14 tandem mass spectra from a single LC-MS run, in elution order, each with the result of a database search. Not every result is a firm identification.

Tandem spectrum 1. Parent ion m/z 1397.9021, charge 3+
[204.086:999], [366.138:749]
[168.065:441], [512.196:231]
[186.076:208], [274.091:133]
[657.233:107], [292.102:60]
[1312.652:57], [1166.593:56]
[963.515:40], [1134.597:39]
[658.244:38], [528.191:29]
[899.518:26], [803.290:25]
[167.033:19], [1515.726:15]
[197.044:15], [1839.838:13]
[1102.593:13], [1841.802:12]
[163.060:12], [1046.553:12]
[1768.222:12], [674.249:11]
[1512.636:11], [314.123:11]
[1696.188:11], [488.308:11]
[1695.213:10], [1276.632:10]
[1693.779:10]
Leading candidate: unknown

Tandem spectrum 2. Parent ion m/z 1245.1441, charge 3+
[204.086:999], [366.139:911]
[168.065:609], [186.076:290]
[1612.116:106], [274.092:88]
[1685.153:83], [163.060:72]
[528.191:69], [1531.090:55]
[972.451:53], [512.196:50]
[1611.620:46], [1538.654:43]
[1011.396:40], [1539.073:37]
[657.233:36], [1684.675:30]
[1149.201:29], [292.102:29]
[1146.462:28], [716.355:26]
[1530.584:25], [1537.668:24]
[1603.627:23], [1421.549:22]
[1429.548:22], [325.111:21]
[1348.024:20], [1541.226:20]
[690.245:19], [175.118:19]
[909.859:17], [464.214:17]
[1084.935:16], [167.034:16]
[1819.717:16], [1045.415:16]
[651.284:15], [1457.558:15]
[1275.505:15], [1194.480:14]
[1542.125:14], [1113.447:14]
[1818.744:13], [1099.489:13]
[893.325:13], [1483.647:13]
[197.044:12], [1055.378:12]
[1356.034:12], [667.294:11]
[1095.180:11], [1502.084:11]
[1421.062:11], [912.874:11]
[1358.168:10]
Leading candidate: DPC(+57.02)SNVTC(+57.02)SFGSTC(+57.02)AR with an N-glycan of about 1915 Da, composition not settled [good]
Fragment ions: 168.065 (HexNAc-2H2O), 175.118 (y1), 186.076 (HexNAc-H2O), 204.086 (HexNAc), 366.139 (HexHexNAc), 512.196 (HexHexNAcFuc), 528.191 (Hex2HexNAc), 651.284 (y6), 909.859 (Y0++), 1011.396 (Y1++), 1045.415 (y9), 1146.462 (y10), 1356.034 (Y5++), 1818.744 (Y0)

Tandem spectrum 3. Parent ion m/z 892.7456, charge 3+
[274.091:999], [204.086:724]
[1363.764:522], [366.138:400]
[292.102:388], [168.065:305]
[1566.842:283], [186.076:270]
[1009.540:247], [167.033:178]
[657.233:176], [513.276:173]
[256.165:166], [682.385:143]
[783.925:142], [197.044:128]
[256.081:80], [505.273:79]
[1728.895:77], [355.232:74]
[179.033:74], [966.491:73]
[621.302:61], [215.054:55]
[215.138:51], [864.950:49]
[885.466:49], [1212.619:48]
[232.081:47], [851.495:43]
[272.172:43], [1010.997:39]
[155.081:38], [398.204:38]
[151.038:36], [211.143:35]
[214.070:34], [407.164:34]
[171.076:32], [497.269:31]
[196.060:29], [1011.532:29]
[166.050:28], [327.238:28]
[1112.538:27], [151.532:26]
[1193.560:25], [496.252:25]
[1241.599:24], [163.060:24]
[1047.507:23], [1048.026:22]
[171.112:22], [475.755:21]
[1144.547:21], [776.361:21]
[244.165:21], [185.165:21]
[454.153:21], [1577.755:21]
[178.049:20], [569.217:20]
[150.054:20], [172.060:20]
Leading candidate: unknown

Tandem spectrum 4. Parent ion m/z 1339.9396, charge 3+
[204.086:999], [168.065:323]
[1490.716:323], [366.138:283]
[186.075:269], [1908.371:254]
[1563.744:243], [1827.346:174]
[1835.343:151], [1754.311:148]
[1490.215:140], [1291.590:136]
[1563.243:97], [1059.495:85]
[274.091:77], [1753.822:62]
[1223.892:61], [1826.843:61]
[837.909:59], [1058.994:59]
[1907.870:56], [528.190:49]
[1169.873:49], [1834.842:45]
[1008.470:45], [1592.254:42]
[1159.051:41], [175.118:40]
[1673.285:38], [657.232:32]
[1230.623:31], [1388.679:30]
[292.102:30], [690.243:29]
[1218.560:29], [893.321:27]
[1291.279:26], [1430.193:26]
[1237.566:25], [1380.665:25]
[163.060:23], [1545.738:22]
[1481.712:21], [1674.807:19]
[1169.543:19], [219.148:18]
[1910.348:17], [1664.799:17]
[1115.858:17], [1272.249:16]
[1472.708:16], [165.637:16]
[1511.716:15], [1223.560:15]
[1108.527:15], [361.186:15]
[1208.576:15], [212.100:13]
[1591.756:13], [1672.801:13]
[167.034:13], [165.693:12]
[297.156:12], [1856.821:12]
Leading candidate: FVNVTVTPEDQC(+57.02)RPNNVC(+57.02)TGVLTR, glycosylated (about 1241 Da of glycan, composition uncertain) [good]
Fragment ions: 168.065 (HexNAc-2H2O), 175.118 (y1), 186.075 (HexNAc-H2O), 204.086 (HexNAc), 212.100 (int PN), 219.148 (a2), 361.186 (b3), 366.138 (HexHexNAc), 528.190 (Hex2HexNAc), 837.909 (y14++), 1008.470 (y17++), 1058.994 (y18++), 1059.495 (y18++ isotope), 1108.527 (y19++), 1159.051 (y20++), 1169.543 (Y4+++), 1169.873 (Y4+++ isotope), 1208.576 (y21++), 1223.560 (Y5+++), 1223.892 (Y5+++ isotope), 1388.679 (Y0++), 1490.215 (Y1++), 1490.716 (Y1++ isotope), 1563.243 (Y1+Fuc++), 1563.744 (Y1+Fuc++ isotope), 1591.756 (Y2++), 1592.254 (Y2++ isotope), 1674.807 (y14), 1834.842 (Y5++), 1835.343 (Y5++ isotope)

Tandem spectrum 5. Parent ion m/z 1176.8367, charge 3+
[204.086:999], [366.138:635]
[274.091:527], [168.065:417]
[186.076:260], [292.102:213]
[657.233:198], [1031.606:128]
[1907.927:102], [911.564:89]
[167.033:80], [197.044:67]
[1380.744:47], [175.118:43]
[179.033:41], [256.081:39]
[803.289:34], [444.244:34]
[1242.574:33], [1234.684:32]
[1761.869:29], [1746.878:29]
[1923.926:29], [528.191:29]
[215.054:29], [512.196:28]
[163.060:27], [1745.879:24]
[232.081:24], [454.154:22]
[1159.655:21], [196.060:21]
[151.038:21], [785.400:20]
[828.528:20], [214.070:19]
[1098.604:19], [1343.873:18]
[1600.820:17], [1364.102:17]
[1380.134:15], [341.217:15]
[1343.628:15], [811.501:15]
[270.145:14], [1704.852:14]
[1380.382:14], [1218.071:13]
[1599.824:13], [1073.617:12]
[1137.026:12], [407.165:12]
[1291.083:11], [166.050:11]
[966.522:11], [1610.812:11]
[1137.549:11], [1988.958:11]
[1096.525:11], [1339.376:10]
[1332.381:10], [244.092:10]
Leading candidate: LLNLTVR, glycosylated (about 2700 Da of glycan, composition uncertain) [good]
Fragment ions: 168.065 (HexNAc-2H2O), 175.118 (y1), 186.076 (HexNAc-H2O), 204.086 (HexNAc), 274.091 (NeuAc-H2O), 292.102 (NeuAc), 341.217 (b3), 366.138 (HexHexNAc), 512.196 (HexHexNAcFuc), 528.191 (Hex2HexNAc), 657.233 (HexHexNAcNeuAc), 828.528 (Y0), 1031.606 (Y1), 1234.684 (Y2), 1380.744 (Y2+Fuc)

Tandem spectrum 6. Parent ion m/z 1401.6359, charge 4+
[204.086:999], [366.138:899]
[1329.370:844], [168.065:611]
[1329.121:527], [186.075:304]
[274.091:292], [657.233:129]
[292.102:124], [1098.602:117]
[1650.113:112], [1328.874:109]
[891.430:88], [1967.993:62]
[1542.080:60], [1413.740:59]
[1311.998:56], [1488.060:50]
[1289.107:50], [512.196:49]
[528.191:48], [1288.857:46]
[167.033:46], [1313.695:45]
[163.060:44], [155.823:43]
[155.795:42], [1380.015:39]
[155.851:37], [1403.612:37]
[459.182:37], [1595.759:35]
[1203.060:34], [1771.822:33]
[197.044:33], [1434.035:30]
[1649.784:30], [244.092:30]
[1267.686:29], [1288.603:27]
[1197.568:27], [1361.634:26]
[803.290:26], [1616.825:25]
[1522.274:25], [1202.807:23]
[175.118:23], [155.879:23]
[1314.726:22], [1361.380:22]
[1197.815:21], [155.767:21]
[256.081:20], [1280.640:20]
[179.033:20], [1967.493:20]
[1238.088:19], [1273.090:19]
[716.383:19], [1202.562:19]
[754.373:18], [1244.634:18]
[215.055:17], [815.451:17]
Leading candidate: no confident match

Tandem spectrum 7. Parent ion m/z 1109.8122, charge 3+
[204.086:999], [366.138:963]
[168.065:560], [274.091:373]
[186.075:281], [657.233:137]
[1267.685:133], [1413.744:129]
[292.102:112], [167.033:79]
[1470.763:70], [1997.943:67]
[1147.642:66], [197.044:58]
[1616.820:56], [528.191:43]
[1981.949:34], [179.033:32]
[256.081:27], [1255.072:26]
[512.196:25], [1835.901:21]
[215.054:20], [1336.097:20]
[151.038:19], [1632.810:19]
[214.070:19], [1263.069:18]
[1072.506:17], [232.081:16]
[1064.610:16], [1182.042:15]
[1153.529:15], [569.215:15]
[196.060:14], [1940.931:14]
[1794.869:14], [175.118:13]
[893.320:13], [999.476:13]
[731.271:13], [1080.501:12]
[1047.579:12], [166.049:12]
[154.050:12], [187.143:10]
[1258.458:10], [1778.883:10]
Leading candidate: no confident match

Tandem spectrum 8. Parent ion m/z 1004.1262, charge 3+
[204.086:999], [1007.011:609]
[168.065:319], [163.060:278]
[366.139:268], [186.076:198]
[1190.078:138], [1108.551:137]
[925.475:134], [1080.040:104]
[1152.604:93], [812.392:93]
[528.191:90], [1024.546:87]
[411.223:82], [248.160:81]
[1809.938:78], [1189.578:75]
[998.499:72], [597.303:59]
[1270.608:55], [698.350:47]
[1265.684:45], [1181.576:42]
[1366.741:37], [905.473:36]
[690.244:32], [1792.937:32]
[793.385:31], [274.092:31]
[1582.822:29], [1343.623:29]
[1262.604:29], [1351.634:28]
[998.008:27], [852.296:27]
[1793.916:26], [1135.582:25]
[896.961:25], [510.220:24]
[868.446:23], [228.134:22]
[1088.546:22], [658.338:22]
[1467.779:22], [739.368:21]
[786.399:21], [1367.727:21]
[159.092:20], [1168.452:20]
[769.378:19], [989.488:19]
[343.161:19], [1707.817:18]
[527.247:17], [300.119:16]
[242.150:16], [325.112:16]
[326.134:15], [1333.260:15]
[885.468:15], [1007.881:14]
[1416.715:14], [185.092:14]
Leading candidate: LNDTTLQVLNTWYTK, glycosylated (about 1200 Da of glycan, composition uncertain) [good]
Fragment ions: 159.092 (W immonium), 168.065 (HexNAc-2H2O), 186.076 (HexNAc-H2O), 204.086 (HexNAc), 228.134 (b2), 242.150 (int LQ), 248.160 (y2), 326.134 (b3-NH3), 343.161 (b3), 366.139 (HexHexNAc), 411.223 (y3), 527.247 (b5-H2O), 528.191 (Hex2HexNAc), 597.303 (y4), 658.338 (b6), 698.350 (y5), 739.368 (Y2+++), 769.378 (b7-NH3), 786.399 (b7), 793.385 (Y3+++), 812.392 (y6), 868.446 (b8-NH3), 885.468 (b8), 905.473 (Y0++), 925.475 (y7), 1007.011 (Y1++), 1024.546 (y8), 1080.040 (Y1+Fuc++), 1108.551 (Y2++), 1135.582 (y9-NH3), 1152.604 (y9), 1181.576 (Y2+Fuc++), 1189.578 (Y3++), 1190.078 (Y3++ isotope), 1265.684 (y10), 1270.608 (Y4++), 1351.634 (Y5++), 1366.741 (y11), 1467.779 (y12), 1582.822 (y13), 1809.938 (Y0)

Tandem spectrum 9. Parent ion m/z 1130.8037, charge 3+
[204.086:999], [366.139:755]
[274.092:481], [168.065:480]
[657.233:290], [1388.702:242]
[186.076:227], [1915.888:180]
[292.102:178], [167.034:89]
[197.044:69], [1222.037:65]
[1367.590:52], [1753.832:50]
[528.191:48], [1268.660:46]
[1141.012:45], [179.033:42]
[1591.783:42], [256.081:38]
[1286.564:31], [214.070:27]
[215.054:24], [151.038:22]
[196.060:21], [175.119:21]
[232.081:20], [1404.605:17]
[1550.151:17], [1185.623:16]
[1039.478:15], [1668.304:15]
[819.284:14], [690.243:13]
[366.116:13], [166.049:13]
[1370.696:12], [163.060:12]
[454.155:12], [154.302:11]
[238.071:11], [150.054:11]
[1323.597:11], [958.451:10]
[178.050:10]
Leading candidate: no confident match

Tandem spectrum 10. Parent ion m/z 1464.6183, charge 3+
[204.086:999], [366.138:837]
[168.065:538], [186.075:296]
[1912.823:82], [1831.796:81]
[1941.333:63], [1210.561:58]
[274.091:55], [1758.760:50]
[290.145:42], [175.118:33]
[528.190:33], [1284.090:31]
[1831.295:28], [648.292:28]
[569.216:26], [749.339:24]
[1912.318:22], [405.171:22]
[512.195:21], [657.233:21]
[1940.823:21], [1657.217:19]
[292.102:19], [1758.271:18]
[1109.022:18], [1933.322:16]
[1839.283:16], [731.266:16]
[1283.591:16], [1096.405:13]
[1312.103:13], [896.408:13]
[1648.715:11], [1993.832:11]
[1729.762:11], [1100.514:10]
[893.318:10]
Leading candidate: SLGSGGSVSQLFSNFTGSVDDR, glycosylated (about 2175 Da of glycan, composition uncertain) [good]
Fragment ions: 168.065 (HexNAc-2H2O), 175.118 (y1), 186.075 (HexNAc-H2O), 204.086 (HexNAc), 290.145 (y2), 366.138 (HexHexNAc), 405.171 (y3), 512.195 (HexHexNAcFuc), 528.190 (Hex2HexNAc), 648.292 (y6), 749.339 (y7), 896.408 (y8), 1109.022 (Y0++), 1210.561 (Y1++), 1283.591 (Y1+Fuc++), 1284.090 (Y1+Fuc++ isotope), 1312.103 (Y2++)

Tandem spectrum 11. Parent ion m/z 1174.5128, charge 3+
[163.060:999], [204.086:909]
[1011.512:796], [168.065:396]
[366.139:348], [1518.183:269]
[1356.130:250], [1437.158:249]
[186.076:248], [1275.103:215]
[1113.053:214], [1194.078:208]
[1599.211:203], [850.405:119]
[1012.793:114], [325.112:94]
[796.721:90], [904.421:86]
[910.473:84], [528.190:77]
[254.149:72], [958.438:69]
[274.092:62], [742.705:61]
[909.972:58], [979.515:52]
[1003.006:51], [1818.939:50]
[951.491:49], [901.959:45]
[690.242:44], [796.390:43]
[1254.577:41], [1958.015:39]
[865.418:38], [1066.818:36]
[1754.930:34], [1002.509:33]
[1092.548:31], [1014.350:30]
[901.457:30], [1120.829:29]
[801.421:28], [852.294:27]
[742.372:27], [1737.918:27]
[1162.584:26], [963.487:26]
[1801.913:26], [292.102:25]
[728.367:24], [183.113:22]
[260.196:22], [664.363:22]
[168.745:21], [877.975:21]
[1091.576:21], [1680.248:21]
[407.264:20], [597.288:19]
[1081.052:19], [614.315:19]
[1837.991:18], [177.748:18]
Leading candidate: LSALDNLLNHSSM(+15.99)FLK, glycosylated (about 1703 Da of glycan, composition uncertain) [good]
Fragment ions: 168.065 (HexNAc-2H2O), 183.113 (b2-H2O), 186.076 (HexNAc-H2O), 204.086 (HexNAc), 254.149 (b3-H2O), 260.196 (y2), 366.139 (HexHexNAc), 407.264 (y3), 528.190 (Hex2HexNAc), 597.288 (b6-NH3), 614.315 (b6), 664.363 (y6-CH4SO), 728.367 (y6), 742.372 (Y2+++), 742.705 (Y2+++ isotope), 796.390 (Y3+++), 796.721 (Y3+++ isotope), 801.421 (y7-CH4SO), 850.405 (Y4+++), 865.418 (y7), 904.421 (Y5+++), 909.972 (Y0++), 910.473 (Y0++ isotope), 1011.512 (Y1++), 1091.576 (b10), 1092.548 (y9), 1113.053 (Y2++), 1194.078 (Y3++), 1275.103 (Y4++), 1356.130 (Y5++), 1818.939 (Y0)

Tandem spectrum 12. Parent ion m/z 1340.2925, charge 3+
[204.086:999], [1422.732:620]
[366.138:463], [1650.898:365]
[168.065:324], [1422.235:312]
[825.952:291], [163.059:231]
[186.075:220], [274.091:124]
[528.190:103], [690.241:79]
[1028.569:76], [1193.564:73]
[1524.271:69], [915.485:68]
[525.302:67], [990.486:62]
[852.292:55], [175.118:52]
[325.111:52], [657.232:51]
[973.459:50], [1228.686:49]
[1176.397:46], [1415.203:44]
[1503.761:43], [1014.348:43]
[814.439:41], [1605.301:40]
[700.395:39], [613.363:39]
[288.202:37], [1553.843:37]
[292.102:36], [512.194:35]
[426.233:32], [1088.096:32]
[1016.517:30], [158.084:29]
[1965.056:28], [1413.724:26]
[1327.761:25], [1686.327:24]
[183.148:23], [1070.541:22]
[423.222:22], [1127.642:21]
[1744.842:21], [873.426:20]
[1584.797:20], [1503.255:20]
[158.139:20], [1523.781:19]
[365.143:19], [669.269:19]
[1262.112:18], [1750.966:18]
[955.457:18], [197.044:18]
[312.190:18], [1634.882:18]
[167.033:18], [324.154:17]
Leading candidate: SNYTPITNVPPEVTVLTNSPVELR, glycosylated (about 1378 Da of glycan, composition uncertain) [good]
Fragment ions: 168.065 (HexNAc-2H2O), 175.118 (y1), 186.075 (HexNAc-H2O), 204.086 (HexNAc), 288.202 (y2), 312.190 (int TPI), 324.154 (int PPE), 365.143 (b3), 366.138 (HexHexNAc), 423.222 (int VPPE), 426.233 (int PITN), 525.302 (int PITNV), 528.190 (Hex2HexNAc), 613.363 (y5), 700.395 (y6), 814.439 (y7), 825.952 (y15++), 915.485 (y8), 973.459 (b9-NH3), 990.486 (b9), 1028.569 (y9), 1088.096 (y20++), 1127.642 (y10), 1228.686 (y11), 1327.761 (y12), 1422.235 (Y1++), 1422.732 (Y1++ isotope), 1523.781 (Y2++), 1553.843 (y14), 1650.898 (y15), 1965.056 (y18)

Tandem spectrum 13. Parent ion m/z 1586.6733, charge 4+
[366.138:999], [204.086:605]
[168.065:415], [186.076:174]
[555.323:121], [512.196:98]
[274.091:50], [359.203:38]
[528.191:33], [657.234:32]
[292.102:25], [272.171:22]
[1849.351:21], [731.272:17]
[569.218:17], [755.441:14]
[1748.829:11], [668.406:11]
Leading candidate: unassigned

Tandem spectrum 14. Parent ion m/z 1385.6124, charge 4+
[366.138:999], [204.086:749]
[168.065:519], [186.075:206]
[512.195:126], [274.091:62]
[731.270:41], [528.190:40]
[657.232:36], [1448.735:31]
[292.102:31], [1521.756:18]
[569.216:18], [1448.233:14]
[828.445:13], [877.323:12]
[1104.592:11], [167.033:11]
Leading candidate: no reliable match

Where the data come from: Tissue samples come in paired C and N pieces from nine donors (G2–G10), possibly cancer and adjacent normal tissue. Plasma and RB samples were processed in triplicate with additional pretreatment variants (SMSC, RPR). Proteins digested either in solution (ISD) or by protein aggregation capture (PAC); optional plasma pretreatments coded SMSC and RPR; LC-MS/MS proteomics. Protease: trypsin. Fragmentation method: HCD.